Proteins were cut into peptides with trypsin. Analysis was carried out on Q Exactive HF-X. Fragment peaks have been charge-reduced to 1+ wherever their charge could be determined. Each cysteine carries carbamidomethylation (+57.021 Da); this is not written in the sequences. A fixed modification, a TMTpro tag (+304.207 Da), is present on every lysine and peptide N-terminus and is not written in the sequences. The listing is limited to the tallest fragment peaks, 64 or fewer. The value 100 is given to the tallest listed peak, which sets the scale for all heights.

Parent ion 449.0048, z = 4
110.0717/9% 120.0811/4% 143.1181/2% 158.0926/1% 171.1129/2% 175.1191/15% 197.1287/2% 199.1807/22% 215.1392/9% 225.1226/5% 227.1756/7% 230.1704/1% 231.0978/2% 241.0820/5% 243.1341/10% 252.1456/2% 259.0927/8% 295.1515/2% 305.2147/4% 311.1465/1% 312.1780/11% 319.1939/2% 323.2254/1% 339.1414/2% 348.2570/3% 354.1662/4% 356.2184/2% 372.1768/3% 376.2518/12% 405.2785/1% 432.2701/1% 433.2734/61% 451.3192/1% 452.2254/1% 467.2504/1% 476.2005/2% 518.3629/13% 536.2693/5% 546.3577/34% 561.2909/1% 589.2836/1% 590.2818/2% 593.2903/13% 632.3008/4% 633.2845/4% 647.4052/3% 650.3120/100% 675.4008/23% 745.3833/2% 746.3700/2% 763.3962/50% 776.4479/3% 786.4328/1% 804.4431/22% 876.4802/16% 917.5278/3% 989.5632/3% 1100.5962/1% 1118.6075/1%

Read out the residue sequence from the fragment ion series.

For precursor m/z 449.0048 and charge 4+: neutral mass 1791.990 Da.

For the y series, read from the C-terminus and start from water plus a proton (19.018):
y1 175.1191: +156.1013 = R
y2 312.1780: +137.0589 = H
y4 536.2693: +224.0913 = a gap, perhaps H + S
y5 593.2903: +57.0210 = G
y6 650.3120: +57.0217 = G
y7 763.3962: +113.0842 = L/I
y8 876.4802: +113.0840 = L/I
y9 989.5632: +113.0830 = L/I
y10 1118.6075: +129.0443 = E
MH+ minus the last y ion: 674.39 = a stretch that the mass alone does not identify

b ions in order from the N-terminus, measured from a proton (1.007):
b1 376.2518: +375.2445 = A with the terminal +304.21
b2 433.2734: +57.0216 = G
b3 546.3577: +113.0843 = L/I
b4 675.4008: +129.0431 = E
b5 804.4431: +129.0423 = E
b6 917.5278: +113.0847 = L/I

Sequence with mass gaps: AGLEELLLGG[224.0913 Da]HR. Each L may be isoleucine.

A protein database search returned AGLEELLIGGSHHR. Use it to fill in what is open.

- SH: calculated 224.091, observed 224.0913
The whole peptide comes to 1791.992 Da, against 1791.990 measured.

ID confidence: 0.99
What each peak is:
175.1191 y1
312.1780 y2
225.1226 y3++
536.2693 y4
593.2903 y5
650.3120 y6
763.3962 y7
876.4802 y8
989.5632 y9
1118.6075 y10
376.2518 b1
433.2734 b2
546.3577 b3
675.4008 b4
804.4431 b5
917.5278 b6
158.0926 y1-NH3
295.1515 y2-NH3
632.3008 y6-H2O
633.2845 y6-NH3
745.3833 y7-H2O
746.3700 y7-NH3
1100.5962 y10-H2O
786.4328 b5-H2O
348.2570 a1
405.2785 a2
518.3629 a3
647.4052 a4
776.4479 a5
143.1181 int. GL-CO
171.1129 int. GL
199.1807 int. LL-CO
215.1392 int. LE-CO
227.1756 int. LL
231.0978 int. EE-CO
241.0820 int. EE-H2O
243.1341 int. LE
259.0927 int. EE
339.1414 int. GGSH
354.1662 int. LEE-H2O
356.2184 int. ELL
372.1768 int. LEE
110.0717 imm H
305.2147 intact tag